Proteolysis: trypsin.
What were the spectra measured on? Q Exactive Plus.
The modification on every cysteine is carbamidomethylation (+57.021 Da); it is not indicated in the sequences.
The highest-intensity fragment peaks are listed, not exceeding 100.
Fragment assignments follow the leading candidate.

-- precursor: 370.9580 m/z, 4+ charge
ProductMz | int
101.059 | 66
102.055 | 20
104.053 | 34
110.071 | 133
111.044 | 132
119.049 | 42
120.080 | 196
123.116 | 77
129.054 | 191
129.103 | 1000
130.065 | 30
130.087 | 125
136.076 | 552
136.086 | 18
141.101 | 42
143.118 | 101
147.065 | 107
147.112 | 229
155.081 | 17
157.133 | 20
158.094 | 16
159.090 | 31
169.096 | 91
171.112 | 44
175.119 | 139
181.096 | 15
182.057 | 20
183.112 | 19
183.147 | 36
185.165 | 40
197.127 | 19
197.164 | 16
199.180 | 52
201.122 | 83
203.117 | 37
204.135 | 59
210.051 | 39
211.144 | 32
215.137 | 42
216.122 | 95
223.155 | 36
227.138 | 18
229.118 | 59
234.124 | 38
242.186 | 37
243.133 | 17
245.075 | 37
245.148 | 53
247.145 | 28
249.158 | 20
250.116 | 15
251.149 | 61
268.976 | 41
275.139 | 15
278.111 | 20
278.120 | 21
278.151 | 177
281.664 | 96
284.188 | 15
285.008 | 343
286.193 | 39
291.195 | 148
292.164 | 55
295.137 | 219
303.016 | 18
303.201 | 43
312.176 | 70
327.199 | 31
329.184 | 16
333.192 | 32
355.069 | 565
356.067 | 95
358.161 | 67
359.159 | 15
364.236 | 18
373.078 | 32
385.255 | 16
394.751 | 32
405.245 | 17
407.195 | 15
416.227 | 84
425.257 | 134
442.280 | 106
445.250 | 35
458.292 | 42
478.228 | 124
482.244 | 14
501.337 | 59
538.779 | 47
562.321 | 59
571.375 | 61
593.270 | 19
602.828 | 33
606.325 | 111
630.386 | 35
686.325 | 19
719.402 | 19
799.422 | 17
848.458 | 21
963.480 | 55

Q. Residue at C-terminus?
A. Lysine (K).

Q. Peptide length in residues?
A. The peptide is 12 residues long.

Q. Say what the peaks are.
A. 147.11 is y1; 278.15 is y2; 407.20 is y3; 478.23 is y4; 606.33 is y5; 719.40 is y6; 848.46 is y7; 963.48 is y8; 482.24 is y8++; 538.78 is y9++; 602.83 is y10++; 405.25 is b3; 129.10 is y1-H2O; 130.09 is y1-NH3; 249.16 is a2; 358.16 is IDE internal; 102.06 is Imm-E; 104.05 is Imm-M; 136.08 is Imm-Y

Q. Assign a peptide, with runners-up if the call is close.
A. IYKIDEIKAEMK
Confidence: near certain, 99%

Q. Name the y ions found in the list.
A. y1, y2, y3, y4, y5, y6, y7, y8, y9 and y10.

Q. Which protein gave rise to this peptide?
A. 23.6 kDa heat shock protein, mitochondrial (HSP23.6, Q96331), residues 174 to 185.